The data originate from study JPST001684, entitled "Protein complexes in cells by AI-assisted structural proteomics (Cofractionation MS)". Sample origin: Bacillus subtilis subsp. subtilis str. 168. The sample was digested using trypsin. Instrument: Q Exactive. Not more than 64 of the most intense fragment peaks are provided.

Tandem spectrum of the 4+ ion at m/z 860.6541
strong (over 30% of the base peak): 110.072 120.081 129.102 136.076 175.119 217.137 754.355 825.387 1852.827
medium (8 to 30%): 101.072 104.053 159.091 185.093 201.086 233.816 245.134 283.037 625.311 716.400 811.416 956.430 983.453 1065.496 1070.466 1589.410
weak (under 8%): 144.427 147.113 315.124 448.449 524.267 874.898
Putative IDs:
- MLEYGFKDDSLSLHTDLYQINMAETYWR, 0.90
Modified residues: none | Formula: C155H227N37O48S2 | Precursor mass error: -0.8 ppm | Matched intensity: 82% | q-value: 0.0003 | Order not shown by the fragments: M1-L2, E3-D16, Y18-I20, Y26-W27
Peak identities:
Q immonium: 101.07
M immonium: 104.05
H immonium: 110.07
F immonium: 120.08
Y immonium: 136.08
W immonium: 159.09
y1: 175.12
AE internal: 201.09
a2: 217.14
b2: 245.13
y3: 524.27
y4: 625.31
y5: 754.36
y6: 825.39
y7: 956.43
b17++: 983.45
y8: 1070.47
b16: 1852.83